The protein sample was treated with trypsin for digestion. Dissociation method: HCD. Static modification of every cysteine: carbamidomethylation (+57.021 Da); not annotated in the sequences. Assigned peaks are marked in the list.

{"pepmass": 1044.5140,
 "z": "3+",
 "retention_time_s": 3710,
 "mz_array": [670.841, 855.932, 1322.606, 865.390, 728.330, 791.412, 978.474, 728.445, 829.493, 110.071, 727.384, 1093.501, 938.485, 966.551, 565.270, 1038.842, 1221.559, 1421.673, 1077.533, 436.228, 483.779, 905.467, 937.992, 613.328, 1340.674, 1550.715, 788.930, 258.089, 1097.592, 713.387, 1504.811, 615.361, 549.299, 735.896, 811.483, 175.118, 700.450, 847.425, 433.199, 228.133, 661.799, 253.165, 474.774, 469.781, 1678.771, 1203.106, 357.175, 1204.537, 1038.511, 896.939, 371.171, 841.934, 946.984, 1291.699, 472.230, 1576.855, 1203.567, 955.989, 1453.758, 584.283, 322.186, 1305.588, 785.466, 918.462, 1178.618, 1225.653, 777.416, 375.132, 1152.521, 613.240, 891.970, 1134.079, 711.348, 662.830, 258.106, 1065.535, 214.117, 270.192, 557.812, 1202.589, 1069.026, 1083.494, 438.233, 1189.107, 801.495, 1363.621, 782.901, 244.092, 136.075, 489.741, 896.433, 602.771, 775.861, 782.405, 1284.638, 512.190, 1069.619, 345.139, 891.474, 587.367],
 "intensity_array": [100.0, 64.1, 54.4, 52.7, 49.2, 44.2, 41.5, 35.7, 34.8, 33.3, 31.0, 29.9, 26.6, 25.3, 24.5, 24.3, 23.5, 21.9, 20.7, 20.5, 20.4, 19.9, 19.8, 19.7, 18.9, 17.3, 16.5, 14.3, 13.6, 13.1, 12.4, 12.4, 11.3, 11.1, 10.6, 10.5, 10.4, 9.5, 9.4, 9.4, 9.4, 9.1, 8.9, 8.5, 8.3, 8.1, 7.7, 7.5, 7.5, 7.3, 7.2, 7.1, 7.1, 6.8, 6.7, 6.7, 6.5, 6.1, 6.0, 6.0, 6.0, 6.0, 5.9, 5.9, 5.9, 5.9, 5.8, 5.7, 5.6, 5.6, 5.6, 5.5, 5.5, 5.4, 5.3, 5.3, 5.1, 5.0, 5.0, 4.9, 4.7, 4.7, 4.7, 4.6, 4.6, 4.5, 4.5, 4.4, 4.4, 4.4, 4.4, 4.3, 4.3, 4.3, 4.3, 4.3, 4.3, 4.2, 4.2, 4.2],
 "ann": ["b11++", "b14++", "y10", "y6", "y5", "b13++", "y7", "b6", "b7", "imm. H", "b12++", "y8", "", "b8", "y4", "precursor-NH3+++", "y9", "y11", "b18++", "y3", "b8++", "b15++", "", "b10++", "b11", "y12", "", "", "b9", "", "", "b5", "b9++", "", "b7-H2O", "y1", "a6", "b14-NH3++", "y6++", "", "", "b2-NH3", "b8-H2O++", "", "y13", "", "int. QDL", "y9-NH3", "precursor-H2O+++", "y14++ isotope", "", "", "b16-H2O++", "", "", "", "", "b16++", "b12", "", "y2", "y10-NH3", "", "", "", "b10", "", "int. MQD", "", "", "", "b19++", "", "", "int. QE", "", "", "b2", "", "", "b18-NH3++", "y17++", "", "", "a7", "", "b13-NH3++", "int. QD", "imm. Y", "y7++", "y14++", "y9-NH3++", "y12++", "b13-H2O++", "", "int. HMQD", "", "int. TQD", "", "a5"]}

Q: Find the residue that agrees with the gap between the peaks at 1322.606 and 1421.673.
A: With a residue mass of 99.068, valine (V) matches the gap of 99.067.

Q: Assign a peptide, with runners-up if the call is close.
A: {"LRTMLITHMQDLQEVTQDLHYENFR": "confident"}

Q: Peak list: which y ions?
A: y1, y2, y3, y4, y5, y6, y7, y8, y9, y10, y11, y12, y13, y14 and y17.

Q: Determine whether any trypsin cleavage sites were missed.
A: 1 found, after R2.

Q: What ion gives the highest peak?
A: The ion b11++ accounts for m/z 670.841: the first 11 residues (LRTMLITHMQD), charge 2+.

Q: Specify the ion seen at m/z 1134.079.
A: The annotation at m/z 1134.079 is b19++, which stands for the first 19 residues (LRTMLITHMQDLQEVTQDL), charge 2+.